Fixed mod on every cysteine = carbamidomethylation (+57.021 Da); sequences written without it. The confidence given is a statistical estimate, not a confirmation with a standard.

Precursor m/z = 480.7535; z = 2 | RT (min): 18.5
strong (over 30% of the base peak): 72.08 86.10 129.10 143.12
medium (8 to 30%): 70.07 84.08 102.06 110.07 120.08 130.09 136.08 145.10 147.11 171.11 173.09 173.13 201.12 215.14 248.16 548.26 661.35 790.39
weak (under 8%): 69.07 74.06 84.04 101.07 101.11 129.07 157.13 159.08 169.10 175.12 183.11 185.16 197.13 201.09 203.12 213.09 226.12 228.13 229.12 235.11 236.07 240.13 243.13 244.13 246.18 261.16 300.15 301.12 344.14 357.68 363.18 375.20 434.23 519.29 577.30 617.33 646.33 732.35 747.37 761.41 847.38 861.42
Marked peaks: y(1) = 147.11; y(2) = 248.16; y(3) = 363.18; y(4) = 434.23; y(5) = 548.26; y(6) = 661.35; y(7) = 790.39; y(8) = 861.42; b(2) = 171.11; b(3) = 300.15; y(1)-H2O = 129.10; y(1)-NH3 = 130.09; a(2) = 143.12; int(AE-CO) = 173.09; int(AE) = 201.09; int(EI-CO) = 215.14; int(IN) = 228.13; int(EI) = 243.13; int(NAD) = 301.12; V immonium = 72.08; T immonium = 74.06; E-H2O immonium = 84.04; K-NH3 immonium = 84.08; L/I immonium = 86.10; K immonium = 101.11; E immonium = 102.06
Best candidate: VAEINADTK
Est. probability: 99%
Elemental formula: C40H69N11O16; Calculated mass: 959.4924 Da; Intensity explained: 69%; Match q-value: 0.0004; Measured neutral mass: 959.492 Da; Residues whose order the peaks leave open: none

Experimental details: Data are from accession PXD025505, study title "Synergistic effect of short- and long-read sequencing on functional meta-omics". Proteins were cut into peptides with trypsin. Instrument = Q Exactive HF.